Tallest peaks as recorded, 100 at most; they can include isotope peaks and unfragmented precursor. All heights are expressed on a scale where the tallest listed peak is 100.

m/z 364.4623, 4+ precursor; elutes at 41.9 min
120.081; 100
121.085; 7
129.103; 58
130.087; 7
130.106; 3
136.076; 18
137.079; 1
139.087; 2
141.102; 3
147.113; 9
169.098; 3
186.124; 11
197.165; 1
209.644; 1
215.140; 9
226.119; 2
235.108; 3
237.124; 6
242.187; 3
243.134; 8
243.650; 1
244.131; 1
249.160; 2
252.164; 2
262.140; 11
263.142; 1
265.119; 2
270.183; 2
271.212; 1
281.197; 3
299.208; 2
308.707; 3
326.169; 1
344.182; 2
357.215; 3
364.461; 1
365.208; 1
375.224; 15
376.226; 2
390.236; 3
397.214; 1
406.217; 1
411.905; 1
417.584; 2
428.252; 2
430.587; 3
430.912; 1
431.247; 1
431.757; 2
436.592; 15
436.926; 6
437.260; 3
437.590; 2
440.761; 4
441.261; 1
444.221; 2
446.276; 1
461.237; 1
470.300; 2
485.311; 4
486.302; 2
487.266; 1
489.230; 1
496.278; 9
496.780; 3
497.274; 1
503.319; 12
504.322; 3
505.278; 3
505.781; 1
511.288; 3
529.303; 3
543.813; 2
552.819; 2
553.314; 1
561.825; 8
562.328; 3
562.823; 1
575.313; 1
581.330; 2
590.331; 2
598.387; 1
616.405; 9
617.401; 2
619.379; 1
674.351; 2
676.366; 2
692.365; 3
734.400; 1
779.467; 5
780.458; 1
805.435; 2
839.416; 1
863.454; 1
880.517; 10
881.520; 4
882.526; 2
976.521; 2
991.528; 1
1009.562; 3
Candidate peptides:
1) FGKLETYIKLDK - 0.99
Explained intensity: 85%
Bond coverage: 11 of 11
From protein: Cyclin-dependent kinase 16 (CDK16, Q00536)
Species: Homo sapiens
Observed mass: 1453.820 Da
Interpreted peaks:
ion	m/z
imm F	120.081
imm F+i	121.085
y1-H2O	129.103
y1-NH3	130.087
y1-H2O+i	130.106
imm Y	136.076
imm Y+i	137.079
y1	147.113
int(GK)	186.124
int(LE-CO)	215.140
int(TY-CO)	237.124
int(KL)	242.187
int(LE)	243.134
y4-NH3(2+)	243.650
y2-H2O	244.131
y4(2+)	252.164
y2	262.140
y2+i	263.142
int(TY)	265.119
int(GKL)	299.208
y5(2+)	308.707
int(LET-H2O)	326.169
int(LET)	344.182
y3-H2O	357.215
p(4+)	364.461
y3	375.224
y3+i	376.226
y6(2+)	390.236
y10(3+)	417.584
int(GKLE)	428.252
y7-H2O(2+)	431.757
y11(3+)	436.592
y11(3+)+i	436.926
y11(3+)+2i	437.260
y11(3+)+3i	437.590
y7(2+)	440.761
y7(2+)+i	441.261
b4	446.276
int(IKLD)	470.300
y4-H2O	485.311
y8-H2O(2+)	496.278
y8-H2O(2+)+i	496.780
y4	503.319
y4+i	504.322
y8(2+)	505.278
y8(2+)+i	505.781
y9-H2O(2+)	552.819
y9(2+)	561.825
y9(2+)+i	562.328
y5-H2O	598.387
y5	616.405
b6	676.366
y6	779.467
y7	880.517
y7+i	881.520
y7+2i	882.526
y8	1009.562

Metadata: The biological material was derived from Homo sapiens. The peptide ions were fragmented by HCD.